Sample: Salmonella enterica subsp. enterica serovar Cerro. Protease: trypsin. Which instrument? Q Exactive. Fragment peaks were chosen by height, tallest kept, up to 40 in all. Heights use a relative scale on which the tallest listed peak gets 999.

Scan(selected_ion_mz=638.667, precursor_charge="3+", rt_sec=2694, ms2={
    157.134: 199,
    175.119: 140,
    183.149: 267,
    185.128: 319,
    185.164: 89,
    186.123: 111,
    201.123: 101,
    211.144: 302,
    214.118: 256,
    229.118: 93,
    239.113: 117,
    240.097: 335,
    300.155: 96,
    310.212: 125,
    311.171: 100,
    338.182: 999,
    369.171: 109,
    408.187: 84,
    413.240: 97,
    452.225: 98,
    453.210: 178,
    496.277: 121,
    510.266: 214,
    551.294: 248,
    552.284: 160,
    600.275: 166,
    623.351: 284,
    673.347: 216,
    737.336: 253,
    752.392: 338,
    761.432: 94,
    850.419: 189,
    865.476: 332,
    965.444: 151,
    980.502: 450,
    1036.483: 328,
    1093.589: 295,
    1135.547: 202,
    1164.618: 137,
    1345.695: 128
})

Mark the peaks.
m/z 175.119: y1+
m/z 183.149: internal-PL-CO
m/z 186.123: internal-VN-CO
m/z 201.123: internal-DI-CO
m/z 211.144: internal-PL
m/z 214.118: internal-VN
m/z 229.118: internal-DI
m/z 239.113: b2-H2O+
m/z 240.097: b2-NH3+
m/z 300.155: internal-ADI
m/z 310.212: internal-VPL
m/z 311.171: internal-NVP
m/z 338.182: y2+
m/z 369.171: y5++
m/z 452.225: b4-H2O+
m/z 453.210: y3+
m/z 496.277: internal-PLVAD
m/z 551.294: b5-H2O+
m/z 600.275: y4+
m/z 673.347: y11++
m/z 737.336: y5+
m/z 761.432: b7-H2O+
m/z 850.419: y6+
m/z 965.444: y7+
m/z 1036.483: y8+
m/z 1135.547: y9+
m/z 1345.695: y11+

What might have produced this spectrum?
QQVNVPLVADIHFDYR (high)
Probably mixed in: LALDLEIATYR, 2+, precursor 639.36. Ions: b2+ 185.128, b4+ 413.240, y4+ 510.266, y5+ 623.351, y6+ 752.392, y7+ 865.476, y8+ 980.502, y9+ 1093.589, y10+ 1164.618